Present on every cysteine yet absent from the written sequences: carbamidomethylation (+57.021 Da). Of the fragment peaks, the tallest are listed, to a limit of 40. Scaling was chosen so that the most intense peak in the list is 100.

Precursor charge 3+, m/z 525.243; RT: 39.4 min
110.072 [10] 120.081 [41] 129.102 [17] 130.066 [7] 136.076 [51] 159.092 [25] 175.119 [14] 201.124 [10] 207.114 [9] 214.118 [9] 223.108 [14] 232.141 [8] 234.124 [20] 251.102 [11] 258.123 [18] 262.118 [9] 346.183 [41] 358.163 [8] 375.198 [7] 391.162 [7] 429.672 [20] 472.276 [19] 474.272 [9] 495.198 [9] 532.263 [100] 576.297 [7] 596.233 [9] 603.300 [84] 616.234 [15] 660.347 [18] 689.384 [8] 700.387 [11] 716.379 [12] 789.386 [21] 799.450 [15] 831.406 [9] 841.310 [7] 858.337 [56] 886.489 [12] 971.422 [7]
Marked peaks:
y4+ 532.26
y5+ 603.30
b7+ 858.34
y3+ 346.18
F immonium 120.08
W immonium 159.09
b7++ 429.67
y4-NH3++ 258.12
y1+ 175.12
y6+ 716.38
H immonium 110.07
y7+ 831.41
b4+ 495.20
y2+ 232.14
b7-NH3+ 841.31
b8+ 971.42
Sequence: NQHDTFDIAWNGR (0.99)
Modifications: none
Formula: C68H96N22O22
Protein: Unconventional myosin-IXa (MYO9A, B2RTY4)
Location: 791-803
Precursor neutral mass: 1572.707 Da
Order not fixed by the main ion series: N1-D4, T5-F6

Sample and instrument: The sample was obtained from Homo sapiens. The sample: strain: HEK293T; medium: DMEM with 10% fetal calf serum and 2 mM glutamine; method: Q Exactive, HCD, label-free. Proteolysis: trypsin. MS2 fragmentation method: HCD.